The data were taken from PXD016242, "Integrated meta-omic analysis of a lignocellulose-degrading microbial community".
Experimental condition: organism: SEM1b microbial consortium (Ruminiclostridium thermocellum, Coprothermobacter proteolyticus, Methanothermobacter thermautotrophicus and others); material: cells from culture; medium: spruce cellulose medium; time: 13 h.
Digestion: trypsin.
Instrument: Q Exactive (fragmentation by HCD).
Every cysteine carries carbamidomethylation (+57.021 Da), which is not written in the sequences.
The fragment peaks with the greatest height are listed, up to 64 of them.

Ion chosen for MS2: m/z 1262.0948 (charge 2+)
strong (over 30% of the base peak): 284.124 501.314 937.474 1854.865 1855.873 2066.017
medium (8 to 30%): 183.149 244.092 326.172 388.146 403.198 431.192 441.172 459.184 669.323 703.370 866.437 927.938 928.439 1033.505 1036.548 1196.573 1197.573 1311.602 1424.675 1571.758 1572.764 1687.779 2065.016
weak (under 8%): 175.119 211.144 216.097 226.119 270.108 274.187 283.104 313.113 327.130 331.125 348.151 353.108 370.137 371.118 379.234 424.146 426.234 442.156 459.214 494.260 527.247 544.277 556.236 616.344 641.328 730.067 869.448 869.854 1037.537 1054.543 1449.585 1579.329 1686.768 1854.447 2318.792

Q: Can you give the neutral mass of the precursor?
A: 2522.175 Da, where the mass equals 2 times (m/z − 1.00728).

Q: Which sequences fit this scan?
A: DQSGAPLPADFIDCVAYSDNLVR - very high, 99%

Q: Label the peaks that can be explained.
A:
m/z 175.119: y1+
m/z 183.149: internal-PL-CO
m/z 211.144: internal-PL
m/z 216.097: a2+
m/z 226.119: internal-GAP
m/z 244.092: b2+
m/z 274.187: y2+
m/z 284.124: internal-PAD
m/z 313.113: b3-H2O+
m/z 331.125: b3+
m/z 370.137: b4-H2O+
m/z 371.118: b4-NH3+
m/z 379.234: internal-APLP
m/z 388.146: b4+
m/z 431.192: internal-PADF
m/z 441.172: b5-H2O+
m/z 442.156: b5-NH3+
m/z 459.184: b5+
m/z 494.260: internal-PLPAD
m/z 501.314: y4+
m/z 544.277: internal-PADFI
m/z 556.236: b6+
m/z 616.344: y5+
m/z 641.328: a7+
m/z 669.323: b7+
m/z 703.370: y6+
m/z 866.437: y7+
m/z 927.938: y16++
m/z 928.439: y16++ isotope
m/z 937.474: y8+
m/z 1036.548: y9+
m/z 1196.573: y10+
m/z 1197.573: y10+ isotope
m/z 1311.602: y11+
m/z 1424.675: y12+
m/z 1571.758: y13+
m/z 1572.764: y13+ isotope
m/z 1686.768: y14+
m/z 1854.865: y16+
m/z 1855.873: y16+ isotope
m/z 2065.016: y18+

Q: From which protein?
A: Single-stranded DNA-binding protein (ssb, B5Y875, Coprothermobacter proteolyticus), residues 39 to 61.